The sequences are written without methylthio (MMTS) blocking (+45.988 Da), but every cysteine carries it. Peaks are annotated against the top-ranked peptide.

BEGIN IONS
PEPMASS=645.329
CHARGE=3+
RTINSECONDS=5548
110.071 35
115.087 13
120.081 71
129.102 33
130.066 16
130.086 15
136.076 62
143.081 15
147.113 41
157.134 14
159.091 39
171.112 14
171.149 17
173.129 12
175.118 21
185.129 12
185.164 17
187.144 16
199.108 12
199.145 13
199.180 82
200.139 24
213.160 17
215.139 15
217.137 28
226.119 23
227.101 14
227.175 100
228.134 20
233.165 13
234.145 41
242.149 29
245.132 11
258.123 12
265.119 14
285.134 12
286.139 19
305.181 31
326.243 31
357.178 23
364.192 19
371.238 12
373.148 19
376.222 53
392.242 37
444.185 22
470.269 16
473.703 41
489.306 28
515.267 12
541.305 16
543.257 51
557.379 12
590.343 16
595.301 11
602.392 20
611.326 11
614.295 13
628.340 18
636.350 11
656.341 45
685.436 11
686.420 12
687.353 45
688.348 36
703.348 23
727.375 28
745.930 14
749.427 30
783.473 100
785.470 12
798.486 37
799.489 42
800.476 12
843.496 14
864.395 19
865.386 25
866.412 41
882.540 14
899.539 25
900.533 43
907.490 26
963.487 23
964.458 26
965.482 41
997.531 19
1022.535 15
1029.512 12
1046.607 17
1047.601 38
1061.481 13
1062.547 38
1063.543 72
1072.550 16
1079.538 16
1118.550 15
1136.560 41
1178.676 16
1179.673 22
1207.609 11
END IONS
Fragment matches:
376.222  y4
543.257  b5
656.341  b6
687.353  y15-H2O^2+
234.145  y2
147.113  y1
1136.560  y12
159.091  immonium W
129.102  y1-H2O
305.181  y3
749.427  y7
727.375  b7
489.306  y5
907.490  y9
357.178  internal-ADAV
444.185  b4
602.392  y6
286.139  internal-DAV
373.148  b3
1079.538  y11
130.086  y1-NH3
1118.550  y12-H2O
1022.535  y10
843.496  y9-CH4SO
258.123  b2
595.301  y13-H2O^2+
1207.609  y13
Candidate: WADAVIAAGGDGTM(ox)LLAASK (prob. 99%)
Modifications: oxidation on M14
Chemical formula: C84H136N22O28S
Theoretical neutral mass: 1932.9615 Da
Bond coverage: 17 of 19
From protein: NAD kinase 2, mitochondrial (Nadk2, Q1HCL7)
Position in protein: 134-153
Order not fixed by the main ion series: W1-A2, G12-T13

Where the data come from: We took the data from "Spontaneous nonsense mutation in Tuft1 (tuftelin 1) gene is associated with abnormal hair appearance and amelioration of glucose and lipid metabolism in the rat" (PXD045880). Source organism: Rattus norvegicus. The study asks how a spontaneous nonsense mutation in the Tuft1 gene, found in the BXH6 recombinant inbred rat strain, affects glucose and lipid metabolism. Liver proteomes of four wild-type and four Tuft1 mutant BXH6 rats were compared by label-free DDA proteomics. Conditions of this sample: strain: BXH6 recombinant inbred; material: liver; genotype: Tuft1 nonsense mutant. Digestion of the proteins employed trypsin. Which instrument and fragmentation? Orbitrap Exploris 480 and HCD.